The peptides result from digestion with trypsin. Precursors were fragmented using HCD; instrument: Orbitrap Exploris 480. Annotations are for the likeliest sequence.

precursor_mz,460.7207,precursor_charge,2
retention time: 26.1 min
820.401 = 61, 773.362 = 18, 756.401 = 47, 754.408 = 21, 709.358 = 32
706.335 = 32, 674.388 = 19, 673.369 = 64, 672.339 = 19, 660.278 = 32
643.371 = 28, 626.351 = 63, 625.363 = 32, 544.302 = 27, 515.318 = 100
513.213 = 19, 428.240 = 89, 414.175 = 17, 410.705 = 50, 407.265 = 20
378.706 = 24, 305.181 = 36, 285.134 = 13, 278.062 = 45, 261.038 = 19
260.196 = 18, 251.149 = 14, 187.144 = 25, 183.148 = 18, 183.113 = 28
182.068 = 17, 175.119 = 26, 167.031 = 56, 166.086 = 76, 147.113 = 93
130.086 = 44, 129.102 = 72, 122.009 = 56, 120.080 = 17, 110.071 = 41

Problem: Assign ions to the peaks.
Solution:
147.11: y1 +K
305.18: y3 +GT
515.32: y5 +PI
643.37: y6 +Q
278.06: b2 +C[+45.9877]Q
129.10: y1-H2O
130.09: y1-NH3
625.36: y6-H2O
626.35: y6-NH3
754.41: y7-NH3
261.04: b2-NH3
122.01: a1

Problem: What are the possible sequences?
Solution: C[+45.9877]QQPIGTK
Est. probability: 0.99
Likely also present: VM[+15.9949]EHFIK, 2+, precursor 460.24. Ions: y2 260.20, y3 407.27, b4 513.21, b5 660.28, y5 673.37, b6 773.36, y6 820.40